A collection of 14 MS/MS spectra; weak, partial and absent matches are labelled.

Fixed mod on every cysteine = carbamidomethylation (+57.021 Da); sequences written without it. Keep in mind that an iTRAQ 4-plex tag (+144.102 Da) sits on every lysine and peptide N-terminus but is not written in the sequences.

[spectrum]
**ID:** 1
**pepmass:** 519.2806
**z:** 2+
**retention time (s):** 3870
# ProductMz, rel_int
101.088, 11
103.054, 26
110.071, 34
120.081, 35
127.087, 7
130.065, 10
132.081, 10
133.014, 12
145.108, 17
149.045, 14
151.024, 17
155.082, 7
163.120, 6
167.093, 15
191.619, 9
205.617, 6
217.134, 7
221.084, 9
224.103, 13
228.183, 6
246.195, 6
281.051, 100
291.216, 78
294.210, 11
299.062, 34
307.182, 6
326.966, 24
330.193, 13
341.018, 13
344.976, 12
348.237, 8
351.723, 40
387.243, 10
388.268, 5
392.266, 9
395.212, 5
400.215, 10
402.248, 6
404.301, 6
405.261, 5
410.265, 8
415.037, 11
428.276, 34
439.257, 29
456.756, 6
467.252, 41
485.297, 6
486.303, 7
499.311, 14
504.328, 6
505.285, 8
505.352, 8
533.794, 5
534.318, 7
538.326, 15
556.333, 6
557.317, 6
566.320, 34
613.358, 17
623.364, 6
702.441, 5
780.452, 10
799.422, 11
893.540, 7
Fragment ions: nothing assigned
Likeliest peptide: unknown

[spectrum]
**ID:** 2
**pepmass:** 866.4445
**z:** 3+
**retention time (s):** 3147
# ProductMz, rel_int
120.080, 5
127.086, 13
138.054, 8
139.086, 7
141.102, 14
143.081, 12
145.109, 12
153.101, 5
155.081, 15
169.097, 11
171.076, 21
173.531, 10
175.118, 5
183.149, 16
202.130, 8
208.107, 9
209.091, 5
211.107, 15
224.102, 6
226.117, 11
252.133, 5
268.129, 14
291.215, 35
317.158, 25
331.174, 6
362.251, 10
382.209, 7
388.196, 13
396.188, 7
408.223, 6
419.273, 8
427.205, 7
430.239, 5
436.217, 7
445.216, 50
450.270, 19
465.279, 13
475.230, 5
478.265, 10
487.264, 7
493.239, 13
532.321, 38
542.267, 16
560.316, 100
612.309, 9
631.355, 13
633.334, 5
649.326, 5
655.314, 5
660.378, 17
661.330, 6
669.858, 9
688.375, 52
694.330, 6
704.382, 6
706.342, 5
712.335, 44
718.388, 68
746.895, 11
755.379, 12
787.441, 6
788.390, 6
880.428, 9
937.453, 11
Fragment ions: nothing assigned
Likeliest peptide: unassigned

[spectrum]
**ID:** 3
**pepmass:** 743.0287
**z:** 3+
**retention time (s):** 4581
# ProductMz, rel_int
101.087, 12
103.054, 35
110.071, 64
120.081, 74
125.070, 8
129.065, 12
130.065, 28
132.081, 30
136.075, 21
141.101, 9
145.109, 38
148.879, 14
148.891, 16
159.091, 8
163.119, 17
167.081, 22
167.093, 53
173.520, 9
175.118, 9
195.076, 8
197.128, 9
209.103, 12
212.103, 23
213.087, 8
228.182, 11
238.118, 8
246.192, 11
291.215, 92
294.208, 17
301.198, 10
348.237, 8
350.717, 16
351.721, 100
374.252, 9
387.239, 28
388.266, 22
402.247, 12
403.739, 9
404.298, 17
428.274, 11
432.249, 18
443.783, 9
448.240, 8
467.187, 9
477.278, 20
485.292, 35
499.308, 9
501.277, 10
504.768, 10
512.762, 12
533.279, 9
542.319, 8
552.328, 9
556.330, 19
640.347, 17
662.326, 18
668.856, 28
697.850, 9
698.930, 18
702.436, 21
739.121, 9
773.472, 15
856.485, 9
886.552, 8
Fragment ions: nothing assigned
Likeliest peptide: no peptide assigned

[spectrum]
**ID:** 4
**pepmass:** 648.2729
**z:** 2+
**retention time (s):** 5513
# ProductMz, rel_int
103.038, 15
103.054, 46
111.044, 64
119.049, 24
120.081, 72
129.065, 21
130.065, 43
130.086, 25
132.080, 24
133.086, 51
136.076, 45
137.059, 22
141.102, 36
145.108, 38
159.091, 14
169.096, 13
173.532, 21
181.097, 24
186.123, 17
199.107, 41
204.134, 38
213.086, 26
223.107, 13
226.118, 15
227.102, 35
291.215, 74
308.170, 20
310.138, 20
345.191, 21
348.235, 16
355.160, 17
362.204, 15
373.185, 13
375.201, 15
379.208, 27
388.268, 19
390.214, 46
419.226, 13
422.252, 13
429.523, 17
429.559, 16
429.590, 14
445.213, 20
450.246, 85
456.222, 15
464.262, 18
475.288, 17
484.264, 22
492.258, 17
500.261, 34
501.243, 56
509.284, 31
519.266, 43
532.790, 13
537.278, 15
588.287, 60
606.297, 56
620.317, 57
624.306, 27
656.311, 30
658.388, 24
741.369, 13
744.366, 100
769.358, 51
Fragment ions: nothing assigned
Likeliest peptide: unknown

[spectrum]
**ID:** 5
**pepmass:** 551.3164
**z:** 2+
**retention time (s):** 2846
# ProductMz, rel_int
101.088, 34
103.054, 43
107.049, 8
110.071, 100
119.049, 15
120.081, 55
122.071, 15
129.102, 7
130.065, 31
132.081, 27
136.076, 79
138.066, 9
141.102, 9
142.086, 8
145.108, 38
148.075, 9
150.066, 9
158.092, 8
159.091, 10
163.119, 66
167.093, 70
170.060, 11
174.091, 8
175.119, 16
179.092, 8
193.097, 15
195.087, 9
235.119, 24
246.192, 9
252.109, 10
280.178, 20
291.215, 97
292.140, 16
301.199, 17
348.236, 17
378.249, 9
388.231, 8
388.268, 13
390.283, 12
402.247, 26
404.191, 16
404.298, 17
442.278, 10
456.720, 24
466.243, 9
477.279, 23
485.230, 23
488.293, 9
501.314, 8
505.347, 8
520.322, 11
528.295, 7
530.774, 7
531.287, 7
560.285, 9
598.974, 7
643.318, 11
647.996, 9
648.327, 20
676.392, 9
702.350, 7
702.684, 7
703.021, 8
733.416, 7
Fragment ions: nothing assigned
Likeliest peptide: none found

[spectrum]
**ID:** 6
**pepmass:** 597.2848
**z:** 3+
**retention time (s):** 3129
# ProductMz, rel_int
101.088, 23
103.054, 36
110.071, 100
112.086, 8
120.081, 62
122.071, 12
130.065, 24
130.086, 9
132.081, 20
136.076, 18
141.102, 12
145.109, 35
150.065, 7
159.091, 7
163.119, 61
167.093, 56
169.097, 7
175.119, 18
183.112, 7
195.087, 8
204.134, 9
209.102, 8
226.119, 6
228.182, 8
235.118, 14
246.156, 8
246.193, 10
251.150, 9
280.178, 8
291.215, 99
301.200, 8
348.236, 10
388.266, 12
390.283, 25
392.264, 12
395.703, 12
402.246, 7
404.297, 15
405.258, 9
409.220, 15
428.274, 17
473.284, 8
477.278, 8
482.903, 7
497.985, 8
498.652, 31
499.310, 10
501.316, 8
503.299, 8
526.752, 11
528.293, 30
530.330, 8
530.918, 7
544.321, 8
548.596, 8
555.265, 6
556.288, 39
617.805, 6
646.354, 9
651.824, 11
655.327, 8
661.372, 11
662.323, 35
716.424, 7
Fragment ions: nothing assigned
Likeliest peptide: not identified

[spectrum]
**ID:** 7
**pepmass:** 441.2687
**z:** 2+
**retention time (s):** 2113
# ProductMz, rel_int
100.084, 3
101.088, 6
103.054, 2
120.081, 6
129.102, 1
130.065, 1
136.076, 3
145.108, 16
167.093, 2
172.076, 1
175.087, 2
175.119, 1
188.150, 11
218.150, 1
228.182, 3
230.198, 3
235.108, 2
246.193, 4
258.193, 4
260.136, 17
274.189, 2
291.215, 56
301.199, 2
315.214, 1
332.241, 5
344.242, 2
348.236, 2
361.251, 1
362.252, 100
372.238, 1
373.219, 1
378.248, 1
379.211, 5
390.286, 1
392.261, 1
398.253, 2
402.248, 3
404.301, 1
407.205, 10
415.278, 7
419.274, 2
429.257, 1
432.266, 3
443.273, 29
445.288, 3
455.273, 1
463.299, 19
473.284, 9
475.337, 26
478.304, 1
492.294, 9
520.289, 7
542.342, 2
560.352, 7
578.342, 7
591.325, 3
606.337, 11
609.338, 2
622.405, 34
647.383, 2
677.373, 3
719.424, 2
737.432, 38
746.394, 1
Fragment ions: nothing assigned
Likeliest peptide: not identified

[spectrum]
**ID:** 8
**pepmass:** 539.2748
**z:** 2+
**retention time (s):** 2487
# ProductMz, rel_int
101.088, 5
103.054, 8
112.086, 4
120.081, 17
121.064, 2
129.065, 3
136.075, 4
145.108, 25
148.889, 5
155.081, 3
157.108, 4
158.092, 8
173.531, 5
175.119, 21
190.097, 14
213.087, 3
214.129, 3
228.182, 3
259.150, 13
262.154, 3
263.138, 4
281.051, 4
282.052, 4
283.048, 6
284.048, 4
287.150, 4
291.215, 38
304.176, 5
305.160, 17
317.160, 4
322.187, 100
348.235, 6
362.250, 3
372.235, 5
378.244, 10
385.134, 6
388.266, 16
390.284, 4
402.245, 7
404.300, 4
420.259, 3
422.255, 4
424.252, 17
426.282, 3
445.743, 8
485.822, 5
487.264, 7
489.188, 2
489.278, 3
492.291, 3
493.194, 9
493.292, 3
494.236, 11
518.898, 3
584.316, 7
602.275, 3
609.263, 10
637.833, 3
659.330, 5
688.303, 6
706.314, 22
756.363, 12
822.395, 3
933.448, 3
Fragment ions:
| m/z | ion |
|---|---|
| 175.119 | y_1 |
| 322.187 | y_2 |
| 494.236 | y_4 |
| 609.263 | y_5 |
| 584.316 | b_5 |
| 756.363 | b_7 |
| 157.108 | y_1-H2O |
| 158.092 | y_1-NH3 |
| 304.176 | y_2-H2O |
| 305.160 | y_2-NH3 |
| 112.086 | imm R-NH3 |
| 120.081 | imm F |
| 145.108 | intact tag |
Likeliest peptide: GLPGDGDFR, probability 30% or GLGPDGDFR, probability 25%
The peaks leave doubt about the order of one residue pair.

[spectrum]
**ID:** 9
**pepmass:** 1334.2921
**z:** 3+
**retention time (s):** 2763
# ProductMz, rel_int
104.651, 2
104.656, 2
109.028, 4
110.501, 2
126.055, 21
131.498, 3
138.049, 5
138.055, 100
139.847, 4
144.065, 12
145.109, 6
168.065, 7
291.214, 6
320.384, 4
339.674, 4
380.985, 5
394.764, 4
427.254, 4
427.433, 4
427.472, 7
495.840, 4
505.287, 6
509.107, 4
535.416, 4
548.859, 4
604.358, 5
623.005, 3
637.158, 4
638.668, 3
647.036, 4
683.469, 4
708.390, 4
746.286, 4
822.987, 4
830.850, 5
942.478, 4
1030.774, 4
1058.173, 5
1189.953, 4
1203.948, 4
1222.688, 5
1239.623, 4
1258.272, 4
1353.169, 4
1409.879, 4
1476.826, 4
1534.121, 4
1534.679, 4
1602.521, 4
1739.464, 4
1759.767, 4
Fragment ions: nothing assigned
Likeliest peptide: unidentified

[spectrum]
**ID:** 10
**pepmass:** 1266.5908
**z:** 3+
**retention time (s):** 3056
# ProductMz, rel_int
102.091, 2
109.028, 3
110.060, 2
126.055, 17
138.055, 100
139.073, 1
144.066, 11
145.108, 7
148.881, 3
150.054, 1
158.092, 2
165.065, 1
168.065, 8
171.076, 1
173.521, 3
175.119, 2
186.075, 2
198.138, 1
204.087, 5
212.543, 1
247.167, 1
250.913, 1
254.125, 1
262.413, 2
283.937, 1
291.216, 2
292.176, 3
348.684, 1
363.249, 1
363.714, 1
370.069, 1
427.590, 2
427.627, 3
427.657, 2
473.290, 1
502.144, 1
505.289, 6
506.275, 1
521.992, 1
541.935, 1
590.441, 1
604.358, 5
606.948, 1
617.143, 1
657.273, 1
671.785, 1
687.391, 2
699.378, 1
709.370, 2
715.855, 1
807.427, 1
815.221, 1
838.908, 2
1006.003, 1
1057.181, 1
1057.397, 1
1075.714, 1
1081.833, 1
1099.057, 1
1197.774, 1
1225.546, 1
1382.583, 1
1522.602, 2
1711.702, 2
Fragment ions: nothing assigned
Likeliest peptide: not identified

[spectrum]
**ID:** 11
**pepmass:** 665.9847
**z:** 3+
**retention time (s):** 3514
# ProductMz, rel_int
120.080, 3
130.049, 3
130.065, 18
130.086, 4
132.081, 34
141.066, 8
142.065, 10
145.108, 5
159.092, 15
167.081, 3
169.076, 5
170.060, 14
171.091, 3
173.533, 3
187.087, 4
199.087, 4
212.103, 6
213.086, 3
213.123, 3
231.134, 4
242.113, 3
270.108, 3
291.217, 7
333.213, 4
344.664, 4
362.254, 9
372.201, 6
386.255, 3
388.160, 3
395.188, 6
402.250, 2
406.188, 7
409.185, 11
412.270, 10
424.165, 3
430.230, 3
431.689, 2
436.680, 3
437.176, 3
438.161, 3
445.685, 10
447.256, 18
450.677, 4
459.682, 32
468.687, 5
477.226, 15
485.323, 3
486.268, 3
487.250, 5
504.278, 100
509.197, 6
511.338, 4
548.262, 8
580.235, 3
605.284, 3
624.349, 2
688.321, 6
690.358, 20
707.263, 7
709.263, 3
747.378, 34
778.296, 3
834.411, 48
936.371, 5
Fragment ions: nothing assigned
Likeliest peptide: no reliable match

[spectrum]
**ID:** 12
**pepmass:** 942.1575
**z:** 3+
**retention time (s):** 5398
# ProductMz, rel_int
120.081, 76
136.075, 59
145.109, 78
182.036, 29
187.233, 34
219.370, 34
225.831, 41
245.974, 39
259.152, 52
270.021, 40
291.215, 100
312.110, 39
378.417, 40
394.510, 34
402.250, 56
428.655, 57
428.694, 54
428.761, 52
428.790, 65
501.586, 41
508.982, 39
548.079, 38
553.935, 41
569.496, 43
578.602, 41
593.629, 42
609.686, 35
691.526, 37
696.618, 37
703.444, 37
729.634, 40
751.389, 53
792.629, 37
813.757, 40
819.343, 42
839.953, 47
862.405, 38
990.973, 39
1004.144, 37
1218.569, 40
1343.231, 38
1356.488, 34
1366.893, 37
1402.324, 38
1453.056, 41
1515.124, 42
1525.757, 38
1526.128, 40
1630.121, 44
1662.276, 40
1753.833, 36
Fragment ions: nothing assigned
Likeliest peptide: no confident match

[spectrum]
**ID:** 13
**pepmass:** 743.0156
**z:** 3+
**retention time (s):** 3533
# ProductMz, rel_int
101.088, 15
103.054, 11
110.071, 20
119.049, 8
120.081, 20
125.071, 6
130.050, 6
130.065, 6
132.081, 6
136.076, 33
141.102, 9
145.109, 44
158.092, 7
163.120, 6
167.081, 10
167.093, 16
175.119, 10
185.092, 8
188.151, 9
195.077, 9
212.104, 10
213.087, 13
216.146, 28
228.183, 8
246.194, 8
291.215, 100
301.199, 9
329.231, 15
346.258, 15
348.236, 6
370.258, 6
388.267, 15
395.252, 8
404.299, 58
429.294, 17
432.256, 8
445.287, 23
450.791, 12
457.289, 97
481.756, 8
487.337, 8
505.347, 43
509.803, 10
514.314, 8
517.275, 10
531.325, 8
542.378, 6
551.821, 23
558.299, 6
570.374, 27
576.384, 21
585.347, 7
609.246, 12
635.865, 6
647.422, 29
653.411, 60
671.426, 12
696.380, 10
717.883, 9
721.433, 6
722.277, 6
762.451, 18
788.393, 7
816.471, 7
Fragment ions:
| m/z | ion |
|---|---|
| 175.119 | y_1 |
| 216.146 | b_1 |
| 329.231 | b_2 |
| 514.314 | b_4 |
| 585.347 | b_5 |
| 158.092 | y_1-NH3 |
| 188.151 | a_1 |
| 110.071 | imm H |
| 120.081 | imm F |
| 145.109 | intact tag |
Likeliest peptide: ALGQAFHPSCFTCVTCAR, probability 35%

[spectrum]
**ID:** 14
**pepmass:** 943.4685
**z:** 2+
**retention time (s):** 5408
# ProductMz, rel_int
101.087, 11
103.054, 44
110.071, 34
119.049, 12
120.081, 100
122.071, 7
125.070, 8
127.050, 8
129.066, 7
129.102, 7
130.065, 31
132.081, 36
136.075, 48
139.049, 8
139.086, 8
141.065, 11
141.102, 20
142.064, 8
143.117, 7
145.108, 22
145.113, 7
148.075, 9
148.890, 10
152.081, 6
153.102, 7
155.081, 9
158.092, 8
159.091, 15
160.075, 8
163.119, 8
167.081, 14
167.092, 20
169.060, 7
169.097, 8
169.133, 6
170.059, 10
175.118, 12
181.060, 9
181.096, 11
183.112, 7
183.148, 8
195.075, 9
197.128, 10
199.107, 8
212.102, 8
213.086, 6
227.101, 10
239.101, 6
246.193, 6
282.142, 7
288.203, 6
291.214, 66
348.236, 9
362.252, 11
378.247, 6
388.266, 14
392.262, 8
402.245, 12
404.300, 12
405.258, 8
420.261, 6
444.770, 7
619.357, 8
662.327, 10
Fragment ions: nothing assigned
Likeliest peptide: no confident match

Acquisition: The sample was taken from Homo sapiens. Conditions of this sample: material: brain vessel tissue; groups in itraq mix: control and three intracranial aneurysm subgroups (pooled). Digest: trypsin. Run on LTQ Orbitrap, fragmented with HCD.